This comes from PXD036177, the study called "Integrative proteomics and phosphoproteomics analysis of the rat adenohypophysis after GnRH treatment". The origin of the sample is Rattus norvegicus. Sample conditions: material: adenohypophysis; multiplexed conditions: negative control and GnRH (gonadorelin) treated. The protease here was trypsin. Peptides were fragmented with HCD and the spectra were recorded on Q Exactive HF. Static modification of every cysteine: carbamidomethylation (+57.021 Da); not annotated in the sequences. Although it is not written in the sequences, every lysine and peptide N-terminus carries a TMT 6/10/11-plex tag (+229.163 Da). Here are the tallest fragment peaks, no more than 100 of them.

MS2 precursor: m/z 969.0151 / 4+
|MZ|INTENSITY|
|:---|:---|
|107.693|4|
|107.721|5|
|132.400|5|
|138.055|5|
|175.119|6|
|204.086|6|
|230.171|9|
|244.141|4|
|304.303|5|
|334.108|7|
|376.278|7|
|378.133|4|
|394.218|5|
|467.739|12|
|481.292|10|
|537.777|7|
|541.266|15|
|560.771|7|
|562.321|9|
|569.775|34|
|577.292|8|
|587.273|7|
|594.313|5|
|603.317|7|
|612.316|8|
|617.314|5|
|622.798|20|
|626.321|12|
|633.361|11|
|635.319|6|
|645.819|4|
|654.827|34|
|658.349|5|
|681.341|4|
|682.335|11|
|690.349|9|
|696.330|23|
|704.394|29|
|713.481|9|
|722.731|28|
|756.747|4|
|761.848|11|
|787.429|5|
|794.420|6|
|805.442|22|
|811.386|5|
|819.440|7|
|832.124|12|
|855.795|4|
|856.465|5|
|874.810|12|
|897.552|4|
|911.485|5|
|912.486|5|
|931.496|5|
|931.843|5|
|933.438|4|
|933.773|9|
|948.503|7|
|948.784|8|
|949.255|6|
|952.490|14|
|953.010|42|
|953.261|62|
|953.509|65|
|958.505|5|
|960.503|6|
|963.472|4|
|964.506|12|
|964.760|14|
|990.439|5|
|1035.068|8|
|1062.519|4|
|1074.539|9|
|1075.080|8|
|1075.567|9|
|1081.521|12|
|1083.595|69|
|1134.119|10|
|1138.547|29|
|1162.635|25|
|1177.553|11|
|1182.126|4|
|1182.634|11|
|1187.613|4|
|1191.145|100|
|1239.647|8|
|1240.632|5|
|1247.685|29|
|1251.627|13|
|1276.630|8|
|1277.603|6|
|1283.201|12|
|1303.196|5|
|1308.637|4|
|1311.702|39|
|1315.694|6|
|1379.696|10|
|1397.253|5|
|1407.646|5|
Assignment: FGQAATM(ox)EGIGAIGGTPPAFNRPAPGAEFAPNKR
Posterior probability: 0.99
Not ruled out: -
Modified residues: oxidation on M7 | Elemental formula: C167[13C]8H272N46[15N]2O49S | Calculated monoisotopic mass: 3872.0198 Da | Precursor error: +3.0 ppm | Share of listed intensity explained: 62% | Precursor neutral mass: 3872.031 Da | Residues whose order the peaks leave open: F1-Q3, P18-E28, F29-K33
Ions assigned: 175.12 [y(1) +R], 481.29 [y(6)²⁺], 1035.07 [y(17)²⁺], 1083.60 [y(18)²⁺ +P], 722.73 [y(18)³⁺], 1134.12 [y(19)²⁺ +T], 1162.64 [y(20)²⁺ +G], 1191.15 [y(21)²⁺ +G], 794.42 [y(21)³⁺], 1247.69 [y(22)²⁺ +I], 832.12 [y(22)³⁺], 1283.20 [y(23)²⁺ +A], 855.80 [y(23)³⁺], 1311.70 [y(24)²⁺ +G], 874.81 [y(24)³⁺], 562.32 [b(3) +FGQ], 633.36 [b(4) +A], 704.39 [b(5) +A], 805.44 [b(6) +T], 952.49 [b(7) +M(ox)], 1081.52 [b(8) +E], 1138.55 [b(9) +G], 1251.63 [b(10) +I], 1308.64 [b(11) +G], 1379.70 [b(12) +A], 1075.08 [y(18)-NH3²⁺], 1182.13 [y(21)-H2O²⁺], 1182.63 [y(21)-NH3²⁺], 1303.20 [y(24)-NH3²⁺], 787.43 [b(6)-H2O], 1074.54 [b(9)-CH4SO], 1315.69 [b(12)-CH4SO], 953.01 [precursor-CH4SO⁴⁺], 964.51 [precursor-H2O⁴⁺], 964.76 [precursor-NH3⁴⁺], 334.11 [int(M(ox)EG)], 378.13 [int(TM(ox)E)], 230.17 [cleaved tag], 953.26 [precursor-CH4SO⁴⁺ 13C], 953.51 [precursor-CH4SO⁴⁺ 13C2]